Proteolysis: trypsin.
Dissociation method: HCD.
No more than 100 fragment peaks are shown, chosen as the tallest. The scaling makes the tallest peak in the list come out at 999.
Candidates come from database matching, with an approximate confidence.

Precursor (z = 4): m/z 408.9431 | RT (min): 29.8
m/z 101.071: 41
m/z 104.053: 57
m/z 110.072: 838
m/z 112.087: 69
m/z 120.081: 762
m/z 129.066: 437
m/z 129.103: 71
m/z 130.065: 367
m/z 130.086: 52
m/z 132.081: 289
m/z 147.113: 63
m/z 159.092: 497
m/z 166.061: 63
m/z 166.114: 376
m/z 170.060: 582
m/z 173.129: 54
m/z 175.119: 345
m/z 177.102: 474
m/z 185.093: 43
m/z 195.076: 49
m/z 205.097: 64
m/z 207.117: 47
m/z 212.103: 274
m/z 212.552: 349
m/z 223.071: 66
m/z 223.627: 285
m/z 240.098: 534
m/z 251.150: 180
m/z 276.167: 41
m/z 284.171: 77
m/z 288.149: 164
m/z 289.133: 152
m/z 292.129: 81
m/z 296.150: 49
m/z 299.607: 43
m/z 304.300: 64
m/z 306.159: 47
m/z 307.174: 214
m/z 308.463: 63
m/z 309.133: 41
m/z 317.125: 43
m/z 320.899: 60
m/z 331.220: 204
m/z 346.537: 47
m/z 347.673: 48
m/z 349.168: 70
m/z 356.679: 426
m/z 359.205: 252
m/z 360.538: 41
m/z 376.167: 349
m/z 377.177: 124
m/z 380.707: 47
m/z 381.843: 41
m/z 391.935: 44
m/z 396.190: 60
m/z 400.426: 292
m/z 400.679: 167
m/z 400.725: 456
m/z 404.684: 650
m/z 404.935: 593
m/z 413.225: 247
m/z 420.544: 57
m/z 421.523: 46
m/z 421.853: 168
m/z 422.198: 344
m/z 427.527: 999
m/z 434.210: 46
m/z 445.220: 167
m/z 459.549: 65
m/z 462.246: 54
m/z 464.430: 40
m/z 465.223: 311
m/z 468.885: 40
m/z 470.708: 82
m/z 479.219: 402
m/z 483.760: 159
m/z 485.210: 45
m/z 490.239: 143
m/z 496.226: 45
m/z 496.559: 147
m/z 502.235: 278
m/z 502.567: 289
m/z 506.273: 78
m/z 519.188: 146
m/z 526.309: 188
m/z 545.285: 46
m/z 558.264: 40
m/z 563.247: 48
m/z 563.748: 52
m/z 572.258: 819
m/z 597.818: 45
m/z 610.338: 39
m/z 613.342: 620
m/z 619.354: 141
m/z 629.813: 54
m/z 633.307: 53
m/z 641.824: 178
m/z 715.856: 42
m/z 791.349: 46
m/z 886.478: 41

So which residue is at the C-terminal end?
The residue is arginine (R).

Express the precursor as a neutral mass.
In daltons, 1631.743, from (m/z − 1.00728) × 4.

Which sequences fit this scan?
[Gln->pyro-Glu]-QQLHWNMHEDRR
Conf.: 99%

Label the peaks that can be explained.
imm Q: 101.071
imm M: 104.053
imm H: 110.072
imm R-NH3: 112.087
imm W: 159.092
y2^2: 166.114
y1: 175.119
a2: 212.103
b2-NH3: 223.071
y3^2: 223.627
b2: 240.098
int(LH): 251.150
y4^2: 288.149
y9^4: 320.899
y2: 331.220
y5-H2O^2: 347.673
y10^4: 349.168
y5^2: 356.679
y8^3: 381.843
parent-NH3^4: 404.684
parent-NH3^4 isotope: 404.935
y6^2: 422.198
y9^3: 427.527
a4: 462.246
y10^3: 465.223
y7-NH3^2: 470.708
y7^2: 479.219
b4: 490.239
y4-NH3: 558.264
y8-NH3^2: 563.748
y8^2: 572.258